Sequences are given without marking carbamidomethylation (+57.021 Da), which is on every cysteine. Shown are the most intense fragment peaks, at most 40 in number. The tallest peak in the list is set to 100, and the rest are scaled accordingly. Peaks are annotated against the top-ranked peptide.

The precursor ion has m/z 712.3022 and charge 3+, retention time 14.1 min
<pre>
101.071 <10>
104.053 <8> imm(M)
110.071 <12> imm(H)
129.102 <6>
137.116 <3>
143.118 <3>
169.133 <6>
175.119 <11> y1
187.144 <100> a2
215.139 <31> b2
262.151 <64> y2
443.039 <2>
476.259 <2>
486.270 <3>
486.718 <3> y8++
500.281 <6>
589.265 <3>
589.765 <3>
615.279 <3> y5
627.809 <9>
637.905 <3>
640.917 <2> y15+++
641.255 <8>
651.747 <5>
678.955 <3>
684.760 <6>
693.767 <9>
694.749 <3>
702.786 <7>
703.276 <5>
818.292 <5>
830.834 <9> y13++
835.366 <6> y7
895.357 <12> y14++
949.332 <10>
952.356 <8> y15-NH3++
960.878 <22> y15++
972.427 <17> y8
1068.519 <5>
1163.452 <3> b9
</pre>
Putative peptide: TLMECCRPDHGYTHDSR
Probability: 99%
Formula: C85H131N29O30S3; Theoretical neutral mass: 2133.8779 Da; Mass error: +3.2 ppm; Explained intensity: 72%; From protein: E3 ubiquitin-protein ligase TRIP12 (TRIP12, Q14669); Species: Homo sapiens; Precursor neutral mass: 2133.885 Da; Residues the ladder does not order: T1-L2, C5-D9, G11-Y12, T13-D15

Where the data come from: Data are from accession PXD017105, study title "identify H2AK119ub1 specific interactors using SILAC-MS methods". The sample analysed here came from Homo sapiens. Sample conditions: strain: HEK293T; material: nuclear extract pull-down; extract: mononucleosome pull-down, in-gel digest; bait: H2AK119ub1 mononucleosome and unmodified H2A mononucleosome mixed. The enzyme used for digestion was trypsin. For these measurements the instrument was Q Exactive and fragmentation was done by HCD.